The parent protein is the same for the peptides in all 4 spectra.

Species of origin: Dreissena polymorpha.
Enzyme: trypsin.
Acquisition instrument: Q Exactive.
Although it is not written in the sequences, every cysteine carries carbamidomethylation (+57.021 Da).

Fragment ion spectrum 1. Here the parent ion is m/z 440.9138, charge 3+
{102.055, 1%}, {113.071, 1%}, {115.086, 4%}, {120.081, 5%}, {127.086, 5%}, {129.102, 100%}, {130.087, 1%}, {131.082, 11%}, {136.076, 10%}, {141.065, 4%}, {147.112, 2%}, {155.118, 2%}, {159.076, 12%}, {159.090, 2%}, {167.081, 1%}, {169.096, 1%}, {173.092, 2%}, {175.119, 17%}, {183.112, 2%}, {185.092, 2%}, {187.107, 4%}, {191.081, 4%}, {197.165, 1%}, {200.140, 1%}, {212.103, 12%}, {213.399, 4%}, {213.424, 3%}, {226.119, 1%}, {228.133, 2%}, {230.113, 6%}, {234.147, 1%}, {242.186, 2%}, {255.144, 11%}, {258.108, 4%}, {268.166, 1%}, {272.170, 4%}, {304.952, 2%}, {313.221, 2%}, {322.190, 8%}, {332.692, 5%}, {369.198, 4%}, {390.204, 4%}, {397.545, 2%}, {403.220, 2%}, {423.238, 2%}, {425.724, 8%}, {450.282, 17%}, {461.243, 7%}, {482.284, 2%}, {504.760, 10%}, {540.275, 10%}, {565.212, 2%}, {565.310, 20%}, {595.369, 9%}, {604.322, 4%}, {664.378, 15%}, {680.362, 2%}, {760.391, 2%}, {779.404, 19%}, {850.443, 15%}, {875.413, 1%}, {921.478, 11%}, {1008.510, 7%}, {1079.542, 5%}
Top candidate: IKASAADVDKFR
Match probability: 99%
Peak annotations: 120.081 -> imm(F), 131.082 -> int AS-CO, 141.065 -> int AS-H2O, 159.076 -> int AS, 175.119 -> y1, 200.140 -> int KA, 212.103 -> int ASA-H2O, 230.113 -> int ASA, 242.186 -> b2, 258.108 -> int AAD, 313.221 -> b3, 322.190 -> y2, 332.692 -> y5++, 390.204 -> y6++, 403.220 -> y11+++, 425.724 -> y7++, 450.282 -> y3, 461.243 -> y8++, 504.760 -> y9++, 540.275 -> y10++, 565.310 -> y4, 604.322 -> y11++, 664.378 -> y5, 779.404 -> y6, 850.443 -> y7, 921.478 -> y8, 1008.510 -> y9, 1079.542 -> y10

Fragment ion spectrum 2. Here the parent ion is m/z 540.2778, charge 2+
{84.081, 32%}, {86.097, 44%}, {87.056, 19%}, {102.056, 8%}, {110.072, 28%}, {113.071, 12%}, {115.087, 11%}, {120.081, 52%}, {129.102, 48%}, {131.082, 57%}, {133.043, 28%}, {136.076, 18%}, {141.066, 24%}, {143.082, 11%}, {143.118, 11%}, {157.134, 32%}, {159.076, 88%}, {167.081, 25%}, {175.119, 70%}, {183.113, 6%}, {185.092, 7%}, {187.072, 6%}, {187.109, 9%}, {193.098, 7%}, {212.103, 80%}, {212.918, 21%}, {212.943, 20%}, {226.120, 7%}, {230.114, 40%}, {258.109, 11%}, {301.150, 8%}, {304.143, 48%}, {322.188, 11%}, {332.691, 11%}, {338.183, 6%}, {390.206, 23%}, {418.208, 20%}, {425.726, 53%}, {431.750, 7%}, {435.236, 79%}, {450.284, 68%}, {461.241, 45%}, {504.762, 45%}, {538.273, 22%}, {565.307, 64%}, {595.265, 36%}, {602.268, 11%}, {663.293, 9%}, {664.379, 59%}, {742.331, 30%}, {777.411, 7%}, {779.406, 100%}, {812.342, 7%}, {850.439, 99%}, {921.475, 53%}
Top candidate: ASAADVDKFR
Match probability: 99%
Peak annotations: 84.081 -> imm(K-NH3), 115.087 -> int AA-CO, 120.081 -> imm(F), 131.082 -> a2, 141.066 -> b2-H2O, 143.082 -> int AA, 159.076 -> b2, 175.119 -> y1, 187.072 -> int AD, 212.103 -> b3-H2O, 230.114 -> b3, 258.109 -> int AAD, 301.150 -> b4, 322.188 -> y2, 332.691 -> y5++, 390.206 -> y6++, 425.726 -> y7++, 450.284 -> y3, 461.241 -> y8++, 504.762 -> y9++, 565.307 -> y4, 664.379 -> y5, 779.406 -> y6, 850.439 -> y7, 921.475 -> y8
Likely interfering peptide: RM[Oxidation]PSNCNFCPYR, charge 3, m/z 539.90; its peaks: 304.143 -> b2, 338.183 -> y2, 435.236 -> y3, 595.265 -> y4, 602.268 -> b5, 742.331 -> y5

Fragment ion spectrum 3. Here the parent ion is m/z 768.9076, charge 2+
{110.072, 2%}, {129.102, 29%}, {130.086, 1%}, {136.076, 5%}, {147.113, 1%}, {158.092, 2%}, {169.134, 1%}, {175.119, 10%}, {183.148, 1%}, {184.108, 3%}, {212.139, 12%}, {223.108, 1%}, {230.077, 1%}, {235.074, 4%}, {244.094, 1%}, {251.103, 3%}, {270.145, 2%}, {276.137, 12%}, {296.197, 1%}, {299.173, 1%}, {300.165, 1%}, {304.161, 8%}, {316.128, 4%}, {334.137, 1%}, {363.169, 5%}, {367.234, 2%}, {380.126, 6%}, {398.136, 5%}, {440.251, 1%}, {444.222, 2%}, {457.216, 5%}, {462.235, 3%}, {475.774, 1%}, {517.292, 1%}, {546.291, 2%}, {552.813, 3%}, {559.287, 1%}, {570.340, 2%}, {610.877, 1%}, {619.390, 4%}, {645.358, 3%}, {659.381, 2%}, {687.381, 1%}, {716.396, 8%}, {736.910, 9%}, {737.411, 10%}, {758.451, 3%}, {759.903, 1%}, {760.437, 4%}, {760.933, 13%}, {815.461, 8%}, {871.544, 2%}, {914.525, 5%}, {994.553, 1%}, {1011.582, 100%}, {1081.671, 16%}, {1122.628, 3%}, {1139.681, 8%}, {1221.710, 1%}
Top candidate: YSM[Oxidation]KPVVAVLEER
Match probability: 99%
Peak annotations: 136.076 -> imm(Y), 158.092 -> y1-NH3, 175.119 -> y1, 223.108 -> a2, 235.074 -> int SM[Oxidation], 251.103 -> b2, 276.137 -> int M[Oxidation]K, 296.197 -> int PVV, 304.161 -> y2, 334.137 -> b3-CH4SO, 363.169 -> int SM[Oxidation]K, 367.234 -> int PVVA, 380.126 -> b3-H2O, 398.136 -> b3, 462.235 -> b4-CH4SO, 546.291 -> y4, 552.813 -> b10++, 559.287 -> b5-CH4SO, 570.340 -> y10++, 645.358 -> y5, 687.381 -> y12++, 716.396 -> y6, 736.910 -> prec-CH4SO++, 737.411 -> prec-CH4SO++ iso1, 759.903 -> prec-H2O++, 815.461 -> y7, 914.525 -> y8, 994.553 -> y9-NH3, 1011.582 -> y9, 1139.681 -> y10

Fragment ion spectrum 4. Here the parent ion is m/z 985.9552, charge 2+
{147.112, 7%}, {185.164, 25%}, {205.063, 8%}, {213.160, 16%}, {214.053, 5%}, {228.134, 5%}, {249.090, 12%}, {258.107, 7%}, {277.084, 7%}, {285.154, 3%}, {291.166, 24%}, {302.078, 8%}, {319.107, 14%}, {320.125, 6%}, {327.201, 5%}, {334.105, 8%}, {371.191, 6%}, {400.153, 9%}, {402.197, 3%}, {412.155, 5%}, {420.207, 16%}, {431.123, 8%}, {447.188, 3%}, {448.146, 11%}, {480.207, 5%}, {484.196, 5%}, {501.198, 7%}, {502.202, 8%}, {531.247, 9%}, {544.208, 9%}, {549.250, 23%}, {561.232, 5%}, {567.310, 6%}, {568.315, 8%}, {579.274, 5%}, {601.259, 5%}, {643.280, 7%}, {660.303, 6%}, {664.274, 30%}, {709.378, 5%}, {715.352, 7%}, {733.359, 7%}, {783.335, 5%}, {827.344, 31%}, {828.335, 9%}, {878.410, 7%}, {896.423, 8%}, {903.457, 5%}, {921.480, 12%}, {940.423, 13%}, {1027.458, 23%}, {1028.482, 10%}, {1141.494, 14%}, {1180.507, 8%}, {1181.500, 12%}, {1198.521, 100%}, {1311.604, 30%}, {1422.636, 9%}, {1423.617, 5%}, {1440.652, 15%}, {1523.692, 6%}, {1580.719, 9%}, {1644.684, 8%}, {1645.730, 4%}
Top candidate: VLNGM[Oxidation]EIGNSLYDEEGSK
Match probability: 99%
Peak annotations: 147.112 -> y1, 185.164 -> a2, 205.063 -> int GM[Oxidation], 213.160 -> b2, 228.134 -> int LN, 249.090 -> int M[Oxidation]E-CO, 277.084 -> int M[Oxidation]E, 285.154 -> int LNG, 291.166 -> y3, 319.107 -> int NGM[Oxidation], 327.201 -> b3, 334.105 -> int GM[Oxidation]E, 402.197 -> y4-H2O, 420.207 -> y4, 447.188 -> int GM[Oxidation]EI, 448.146 -> int NGM[Oxidation]E, 531.247 -> y5-H2O, 549.250 -> y5, 643.280 -> b6-NH3, 660.303 -> b6, 664.274 -> y6, 827.344 -> y7, 940.423 -> y8, 1027.458 -> y9, 1141.494 -> y10, 1180.507 -> y11-H2O, 1181.500 -> y11-NH3, 1198.521 -> y11, 1311.604 -> y12, 1422.636 -> b13, 1423.617 -> y13-NH3, 1440.652 -> y13, 1644.684 -> y15

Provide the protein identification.
Phosphoglycerate kinase (DPMN_103136, A0A9D4H9A4).

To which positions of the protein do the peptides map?
YSMKPVVAVLEER (74-86), IKASAADVDKFR (138-149), ASAADVDKFR (140-149), VLNGMEIGNSLYDEEGSK (245-262).

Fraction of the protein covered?
That is 43 of 415 residues, so 10%.